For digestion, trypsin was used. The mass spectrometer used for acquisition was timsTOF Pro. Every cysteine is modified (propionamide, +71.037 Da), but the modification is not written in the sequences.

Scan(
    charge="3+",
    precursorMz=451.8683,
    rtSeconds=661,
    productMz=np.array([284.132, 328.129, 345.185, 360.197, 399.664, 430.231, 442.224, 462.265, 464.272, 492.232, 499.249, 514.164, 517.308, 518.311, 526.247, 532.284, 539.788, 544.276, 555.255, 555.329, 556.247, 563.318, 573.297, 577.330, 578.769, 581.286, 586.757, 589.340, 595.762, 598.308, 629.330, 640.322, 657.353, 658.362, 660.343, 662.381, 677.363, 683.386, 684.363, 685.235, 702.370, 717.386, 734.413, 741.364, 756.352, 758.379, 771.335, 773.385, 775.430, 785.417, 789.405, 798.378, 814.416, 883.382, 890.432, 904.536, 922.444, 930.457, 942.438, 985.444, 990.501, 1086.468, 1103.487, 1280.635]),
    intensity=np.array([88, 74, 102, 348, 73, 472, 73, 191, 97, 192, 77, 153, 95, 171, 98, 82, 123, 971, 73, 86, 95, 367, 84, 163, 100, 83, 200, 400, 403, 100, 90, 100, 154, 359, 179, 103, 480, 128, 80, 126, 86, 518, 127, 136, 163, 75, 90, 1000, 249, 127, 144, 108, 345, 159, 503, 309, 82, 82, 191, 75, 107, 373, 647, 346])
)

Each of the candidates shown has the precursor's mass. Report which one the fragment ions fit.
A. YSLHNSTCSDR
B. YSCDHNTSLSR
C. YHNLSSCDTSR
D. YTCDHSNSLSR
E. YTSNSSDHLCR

B = YSCDHNTSLSR.

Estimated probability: 0.99
Labelled peaks: y4 at 462.27 | y5 at 563.32 | y6 at 677.36 | y7 at 814.42 | y9 at 1103.49 | y10++ at 595.76 | y9-NH3 at 1086.47 | y10-H2O++ at 586.76